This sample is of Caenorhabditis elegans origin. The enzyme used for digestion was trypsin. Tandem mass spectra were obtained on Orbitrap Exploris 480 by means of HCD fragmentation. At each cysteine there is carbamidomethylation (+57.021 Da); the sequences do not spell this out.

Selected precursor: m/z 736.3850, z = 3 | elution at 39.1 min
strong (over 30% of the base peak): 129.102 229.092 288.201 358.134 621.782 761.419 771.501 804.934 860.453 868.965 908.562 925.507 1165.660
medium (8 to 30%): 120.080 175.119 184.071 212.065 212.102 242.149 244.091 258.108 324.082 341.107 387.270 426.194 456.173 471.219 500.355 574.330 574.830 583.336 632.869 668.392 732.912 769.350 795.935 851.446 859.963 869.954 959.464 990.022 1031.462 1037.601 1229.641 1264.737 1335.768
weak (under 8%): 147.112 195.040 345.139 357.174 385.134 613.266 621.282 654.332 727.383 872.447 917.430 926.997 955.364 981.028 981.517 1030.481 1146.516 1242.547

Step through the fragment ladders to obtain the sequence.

Since the precursor at m/z 736.3850 has charge 3+, its neutral mass is 2206.133 Da.

Here is the y series, read from the C-terminus and starting from water plus a proton (19.018):
y1 175.119: +156.101 = R
y2 288.201: +113.082 = L/I
y3 387.270: +99.069 = V
y4 500.355: +113.085 = L/I
y ion 771.501: +271.146 = a gap that may be D + R (this step gives no order)
y ion 908.562: +137.061 = H
y ion 1037.601: +129.039 = E
y ion 1165.660: +128.059 = Q
y ion 1264.737: +99.077 = V
y ion 1335.768: +71.031 = A
End of the y ladder to MH+: 871.37 = unidentified residues

The b-ion series, read from the N-terminus, with a start of 1.007 (one proton):
b2 229.092: +228.085 = a gap that may be M + P, or N + N (this step gives no order)
b3 358.134: +129.042 = E
b4 471.219: +113.085 = L/I

b 471.219 plus y 1335.768 differs from the neutral mass plus two protons by 401.16 = unidentified residues

Putting the steps together: [228.085]EL[401.16]AVQEH[271.146]LVLR. This is not a full sequence. Read L as L or I.

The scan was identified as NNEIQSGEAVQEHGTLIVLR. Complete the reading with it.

Gap 228.085 -> NN (228.086)
Gap 401.16 -> QSGE (401.155)
Gap 271.146 -> GTL (271.153)
Peptide mass: 2206.134 Da (calculated).

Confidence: firm, 99%
Fragment ions: 358.134 b3 | 860.453 y16-NH3²⁺ | 229.092 b2 | 804.934 y15²⁺ | 1165.660 y10 | 868.965 y16²⁺ | 925.507 y17²⁺ | 908.562 y8 | 761.419 y14²⁺ | 288.201 y2 | 771.501 y7 | 341.107 b3-NH3 | 212.065 b2-NH3 | 859.963 y16-H2O²⁺ | 175.119 y1 | 668.392 y12²⁺ | 1037.601 y9 | 990.022 y18²⁺ | 471.219 b4 | 387.270 y3 | 1264.737 y11 | 632.869 y11²⁺ | 244.091 int(NE) | 1335.768 y12 | 795.935 y15-H2O²⁺ | 574.330 y10-H2O²⁺ | 574.830 y10-H2O²⁺ 13C | 732.912 y13²⁺ | 258.108 int(QE) | 500.355 y4 | 242.149 int(IQ) | 583.336 y10²⁺ | 981.028 y18-H2O²⁺ | 981.517 y18-NH3²⁺ | 345.139 int(SGEA) | 357.174 int(NEI)